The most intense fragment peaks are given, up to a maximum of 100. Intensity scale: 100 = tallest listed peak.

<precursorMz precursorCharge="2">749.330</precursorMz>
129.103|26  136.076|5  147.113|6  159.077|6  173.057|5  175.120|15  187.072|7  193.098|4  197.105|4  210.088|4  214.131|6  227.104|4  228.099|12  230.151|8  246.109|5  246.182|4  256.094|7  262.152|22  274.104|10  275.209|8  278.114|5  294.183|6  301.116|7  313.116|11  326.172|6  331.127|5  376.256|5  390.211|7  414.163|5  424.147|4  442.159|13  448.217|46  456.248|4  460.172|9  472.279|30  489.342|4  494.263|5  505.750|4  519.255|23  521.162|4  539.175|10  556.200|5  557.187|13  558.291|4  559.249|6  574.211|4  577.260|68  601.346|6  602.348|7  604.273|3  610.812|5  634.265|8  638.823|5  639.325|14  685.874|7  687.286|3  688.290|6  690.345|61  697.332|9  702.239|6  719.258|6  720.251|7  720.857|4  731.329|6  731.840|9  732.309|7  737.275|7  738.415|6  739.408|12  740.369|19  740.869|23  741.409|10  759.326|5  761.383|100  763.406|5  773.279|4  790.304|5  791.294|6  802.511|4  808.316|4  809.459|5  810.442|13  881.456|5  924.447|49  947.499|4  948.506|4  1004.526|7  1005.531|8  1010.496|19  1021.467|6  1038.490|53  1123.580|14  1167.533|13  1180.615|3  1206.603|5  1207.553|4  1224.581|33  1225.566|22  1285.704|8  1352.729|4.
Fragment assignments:
175.120	y1
262.152	y2
448.217	y4
577.260	y5
690.345	y6
761.383	y7
924.447	y8
1038.490	y9
1167.533	y10
173.057	b2
274.104	b3
331.127	b4
460.172	b5
574.211	b6
737.275	b7
808.316	b8
559.249	y5-18
1021.467	y9-17
604.273	y11-17^2
256.094	b3-18
313.116	b4-18
442.159	b5-18
556.200	b6-18
557.187	b6-17
720.251	b7-17
790.304	b8-18
791.294	b8-17
246.109	a3
159.077	internal-GT
187.072	internal-GE
278.114	internal-NY
301.116	internal-GEN
136.076	imm Y
Top candidate: DGTGENYAIEGESR
ID confidence: very high, 99%
Mods: none
Molecular formula: C60H92N18O27
Theoretical neutral mass: 1496.6379 Da
Backbone bonds with an ion: 11 of 13
From protein: GAF domain protein (DVU_1682, Q72BF4)
Likely also present: GRPAEADIAELTKK, charge 2, m/z 749.92; its peaks: y1 147.113, b2 214.131, y2 275.209, y3 376.256, y4 489.342, b7 697.332, y7 802.511, b9 881.456, b10 1010.496, b11 1123.580, y12 1285.704, b13 1352.729

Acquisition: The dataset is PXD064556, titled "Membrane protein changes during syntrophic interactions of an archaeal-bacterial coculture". Species listed for the study: Nitratidesulfovibrio vulgaris str. Hildenborough and Methanococcus maripaludis S2. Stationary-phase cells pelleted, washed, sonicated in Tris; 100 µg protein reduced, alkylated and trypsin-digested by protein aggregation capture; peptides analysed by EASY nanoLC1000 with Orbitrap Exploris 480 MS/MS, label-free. Sample details: material: whole cells; medium: CCMA medium, anaerobic, 37 °C; time: stationary phase. Proteins were proteolysed with trypsin. How were the spectra acquired? On Orbitrap Exploris 480, using HCD.